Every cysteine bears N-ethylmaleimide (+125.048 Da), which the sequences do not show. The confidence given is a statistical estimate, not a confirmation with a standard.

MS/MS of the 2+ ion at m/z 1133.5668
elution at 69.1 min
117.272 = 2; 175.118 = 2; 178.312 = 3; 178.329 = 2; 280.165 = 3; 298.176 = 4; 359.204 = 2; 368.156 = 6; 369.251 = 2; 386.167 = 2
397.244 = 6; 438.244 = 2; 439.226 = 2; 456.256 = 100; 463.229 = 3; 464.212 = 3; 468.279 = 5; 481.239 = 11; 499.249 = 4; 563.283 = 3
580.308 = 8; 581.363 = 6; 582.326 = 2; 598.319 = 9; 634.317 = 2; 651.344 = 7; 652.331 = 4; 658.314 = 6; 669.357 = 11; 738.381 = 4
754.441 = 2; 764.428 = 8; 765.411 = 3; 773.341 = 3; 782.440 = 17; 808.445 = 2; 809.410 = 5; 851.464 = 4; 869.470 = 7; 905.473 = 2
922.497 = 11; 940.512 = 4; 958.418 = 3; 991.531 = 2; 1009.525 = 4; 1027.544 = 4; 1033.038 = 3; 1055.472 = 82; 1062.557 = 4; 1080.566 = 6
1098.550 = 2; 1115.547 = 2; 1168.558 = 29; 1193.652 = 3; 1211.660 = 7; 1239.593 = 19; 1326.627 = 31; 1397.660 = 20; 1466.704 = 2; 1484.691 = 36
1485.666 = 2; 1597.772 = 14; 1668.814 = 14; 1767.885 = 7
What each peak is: 175.118 -> y1 | 359.204 -> y3 | 456.256 -> y4 | 658.314 -> y6 | 773.341 -> y7 | 958.418 -> y9 | 1055.472 -> y10 | 1168.558 -> y11 | 1239.593 -> y12 | 1326.627 -> y13 | 1397.660 -> y14 | 1484.691 -> y15 | 1597.772 -> y16 | 1668.814 -> y17 | 1767.885 -> y18 | 1033.038 -> y21^2 | 386.167 -> b4 | 499.249 -> b5 | 598.319 -> b6 | 669.357 -> b7 | 782.440 -> b8 | 869.470 -> b9 | 940.512 -> b10 | 1027.544 -> b11 | 1211.660 -> b13 | 438.244 -> y4-18 | 439.226 -> y4-17 | 368.156 -> b4-18 | 481.239 -> b5-18 | 580.308 -> b6-18 | 651.344 -> b7-18 | 652.331 -> b7-17 | 764.428 -> b8-18 | 765.411 -> b8-17 | 851.464 -> b9-18 | 922.497 -> b10-18 | 1009.525 -> b11-18 | 1080.566 -> b12-18 | 1193.652 -> b13-18 | 754.441 -> a8 | 280.165 -> int PSL-18 | 298.176 -> int PSL | 397.244 -> int PSLV | 468.279 -> int PSLVA | 581.363 -> int PSLVAL
First choice: SNPSLVALSASALPNADSDPPSR, very strong, 99%
Modified residues: none
Calculated monoisotopic mass: 2265.1237 Da
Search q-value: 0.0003
Neutral mass: 2265.119 Da
Order not shown by the fragments: S1-N2, P3-S4, N15-A16, S18-D19, P21-S22

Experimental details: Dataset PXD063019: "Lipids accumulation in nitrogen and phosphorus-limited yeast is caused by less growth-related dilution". Species listed for the study: Yarrowia lipolytica and Rhodotorula toruloides. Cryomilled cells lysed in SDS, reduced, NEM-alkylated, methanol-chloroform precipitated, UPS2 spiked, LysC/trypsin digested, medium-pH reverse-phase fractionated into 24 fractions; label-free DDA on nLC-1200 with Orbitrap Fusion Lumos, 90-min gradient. Sample details: strain: IFO0880; material: cells; method: label-free data-dependent acquisition, Orbitrap Fusion Lumos. Cleavage enzyme: trypsin. MS/MS fragmentation: HCD.